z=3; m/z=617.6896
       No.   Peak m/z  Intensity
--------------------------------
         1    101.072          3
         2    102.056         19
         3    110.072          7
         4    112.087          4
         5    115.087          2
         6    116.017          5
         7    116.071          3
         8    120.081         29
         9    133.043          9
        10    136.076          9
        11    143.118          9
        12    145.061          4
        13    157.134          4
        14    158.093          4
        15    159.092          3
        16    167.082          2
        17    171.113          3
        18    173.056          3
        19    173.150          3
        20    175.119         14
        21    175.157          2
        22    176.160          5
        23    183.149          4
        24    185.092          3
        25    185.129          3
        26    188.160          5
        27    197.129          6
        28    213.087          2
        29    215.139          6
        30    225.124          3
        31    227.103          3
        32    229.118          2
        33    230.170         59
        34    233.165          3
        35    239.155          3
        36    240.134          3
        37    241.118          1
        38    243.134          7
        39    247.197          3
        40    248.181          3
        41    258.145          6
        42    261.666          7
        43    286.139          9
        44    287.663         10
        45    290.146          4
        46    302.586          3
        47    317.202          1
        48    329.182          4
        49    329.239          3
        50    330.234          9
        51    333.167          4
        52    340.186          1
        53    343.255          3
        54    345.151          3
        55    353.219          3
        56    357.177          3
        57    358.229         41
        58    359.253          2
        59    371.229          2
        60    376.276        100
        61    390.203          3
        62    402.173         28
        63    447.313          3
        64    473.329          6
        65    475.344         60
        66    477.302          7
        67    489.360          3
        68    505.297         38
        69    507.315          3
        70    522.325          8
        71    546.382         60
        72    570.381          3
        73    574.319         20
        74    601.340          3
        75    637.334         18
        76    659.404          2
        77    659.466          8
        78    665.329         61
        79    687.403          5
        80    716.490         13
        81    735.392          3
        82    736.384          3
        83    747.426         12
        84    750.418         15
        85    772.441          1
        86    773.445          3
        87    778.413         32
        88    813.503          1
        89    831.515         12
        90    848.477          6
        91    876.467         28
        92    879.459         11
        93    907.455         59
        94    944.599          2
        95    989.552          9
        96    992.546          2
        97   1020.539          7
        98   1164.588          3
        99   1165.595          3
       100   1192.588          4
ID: [+229.1629]-QFC[+57.0215]LELN[+0.9840]GLAVK[+229.1629] (confident)
Modified residues: a TMT 6/10/11-plex tag on the N-terminus, carbamidomethylation on C3, deamidation on N7 and a TMT 6/10/11-plex tag on K12 | Chemical formula: C78[13C]8H141N17[15N]2O23S | Monoisotopic mass: 1850.0378 Da | Backbone bonds with an ion: 11 of 11 | Order not shown by the fragments: none
Assigned peaks: 101.072 -> imm(Q), 102.056 -> imm(E), 120.081 -> imm(F), 133.043 -> imm(C(cam)), 143.118 -> GL-28 internal, 145.061 -> N[+0.9840]G-28 internal, 157.134 -> LA-28 internal, 171.113 -> GL internal, 173.056 -> N[+0.9840]G internal, 185.129 -> LA internal, 215.139 -> LE-28 internal, 225.124 -> LE-18 internal, 229.118 -> LN[+0.9840] internal, 230.170 -> intact tag, 243.134 -> LE internal, 286.139 -> LN[+0.9840]G internal, 330.234 -> y4^2+, 357.177 -> N[+0.9840]GLA internal, 358.229 -> b1, 359.253 -> y1-17, 376.276 -> y1, 475.344 -> y2, 477.302 -> a2, 505.297 -> b2, 546.382 -> y3, 637.334 -> a3, 659.466 -> y4, 665.329 -> b3, 716.490 -> y5, 750.418 -> a4, 778.413 -> b4, 831.515 -> y6, 879.459 -> a5, 907.455 -> b5, 944.599 -> y7, 992.546 -> a6, 1020.539 -> b6, 1164.588 -> a8, 1165.595 -> a8 13C, 1192.588 -> b8

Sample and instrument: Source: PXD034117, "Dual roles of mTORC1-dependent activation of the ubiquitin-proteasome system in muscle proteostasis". The sample originates from Mus musculus. Experimental condition: material: skeletal muscle. Peptides were produced with trypsin as the protease. The instrument in this experiment was Q Exactive HF.